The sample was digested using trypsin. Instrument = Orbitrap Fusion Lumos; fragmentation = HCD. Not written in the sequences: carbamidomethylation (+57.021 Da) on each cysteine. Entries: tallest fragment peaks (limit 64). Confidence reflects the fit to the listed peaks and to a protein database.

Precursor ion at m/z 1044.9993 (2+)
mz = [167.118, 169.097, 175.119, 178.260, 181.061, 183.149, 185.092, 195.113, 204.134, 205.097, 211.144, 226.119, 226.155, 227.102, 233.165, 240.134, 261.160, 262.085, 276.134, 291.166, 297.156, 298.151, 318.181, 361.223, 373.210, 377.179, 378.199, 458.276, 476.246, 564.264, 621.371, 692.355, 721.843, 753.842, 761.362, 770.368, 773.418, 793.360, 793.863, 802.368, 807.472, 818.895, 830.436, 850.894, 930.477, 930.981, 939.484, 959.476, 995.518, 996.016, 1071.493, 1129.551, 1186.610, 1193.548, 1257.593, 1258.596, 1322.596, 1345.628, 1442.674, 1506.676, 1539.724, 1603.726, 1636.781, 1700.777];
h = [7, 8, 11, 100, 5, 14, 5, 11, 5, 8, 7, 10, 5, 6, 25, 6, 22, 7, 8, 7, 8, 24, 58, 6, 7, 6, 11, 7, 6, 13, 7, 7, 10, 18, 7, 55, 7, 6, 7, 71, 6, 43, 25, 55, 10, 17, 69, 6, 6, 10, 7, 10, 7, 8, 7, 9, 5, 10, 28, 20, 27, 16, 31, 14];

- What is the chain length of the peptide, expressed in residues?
  The peptide is 20 residues long.

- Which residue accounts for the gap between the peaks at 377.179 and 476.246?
  Taking the difference yields 99.067, in agreement with valine (V), residue mass 99.068.

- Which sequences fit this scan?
  1) IFGAPPPSESM[Oxidation]EGPSLVRDS, probability 99%

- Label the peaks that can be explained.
  377.179 y_3, 476.246 y_4, 773.418 y_7, 830.436 y_8, 959.476 y_9, 1193.548 y_11, 1322.596 y_12, 1506.676 y_14, 753.842 y_14(2+), 1603.726 y_15, 802.368 y_15(2+), 1700.777 y_16, 850.894 y_16(2+), 261.160 b_2, 318.181 b_3, 1129.551 y_11-64, 1258.596 y_12-64, 1345.628 y_13-64, 1442.674 y_14-64, 721.843 y_14-64(2+), 1539.724 y_15-64, 770.368 y_15-64(2+), 793.360 y_15-18(2+), 1636.781 y_16-64, 818.895 y_16-64(2+), 233.165 a_2, 226.119 int. GAP, 276.134 int. FGA, 793.863 y_15-18(2+)+i

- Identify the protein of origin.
  Activator of basal transcription 1 (ABT1, Q9ULW3), residues 253 to 272.

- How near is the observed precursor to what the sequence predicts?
  Using the theoretical m/z of 1044.9990, one obtains an error of +0.3 ppm.

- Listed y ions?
  y3, y4, y7, y8, y9, y11, y12, y14, y15 and y16.

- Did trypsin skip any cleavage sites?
  Cleavage was missed after R18, for a total of 1.